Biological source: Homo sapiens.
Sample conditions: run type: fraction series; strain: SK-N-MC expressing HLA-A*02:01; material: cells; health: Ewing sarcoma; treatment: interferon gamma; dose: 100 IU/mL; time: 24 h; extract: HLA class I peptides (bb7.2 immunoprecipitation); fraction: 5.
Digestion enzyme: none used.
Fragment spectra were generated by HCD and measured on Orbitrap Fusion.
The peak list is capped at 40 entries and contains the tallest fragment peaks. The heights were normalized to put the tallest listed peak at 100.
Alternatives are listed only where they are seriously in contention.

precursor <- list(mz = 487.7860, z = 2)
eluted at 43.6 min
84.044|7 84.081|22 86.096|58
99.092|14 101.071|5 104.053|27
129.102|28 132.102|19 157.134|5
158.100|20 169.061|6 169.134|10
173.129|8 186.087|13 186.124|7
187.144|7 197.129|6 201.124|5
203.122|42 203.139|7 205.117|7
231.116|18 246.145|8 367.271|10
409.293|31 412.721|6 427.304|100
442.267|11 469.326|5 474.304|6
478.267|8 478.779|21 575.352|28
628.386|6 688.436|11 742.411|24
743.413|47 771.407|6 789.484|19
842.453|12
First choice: GQTITISRV
Conf.: almost certain
Modifications: none
Formula: C41H75N13O14
Calculated monoisotopic mass: 973.5556 Da
Error: +1.8 ppm
Bond coverage: 4 of 8
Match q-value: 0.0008
Peak labels:
474.304 y(4)
575.352 y(5) +T
688.436 y(6) +I
789.484 y(7) +T
186.087 b(2) +GQ
169.061 b(2)-NH3
478.779 precursor-H2O++
84.044 immonium Q-NH3
86.096 immonium L/I
101.071 immonium Q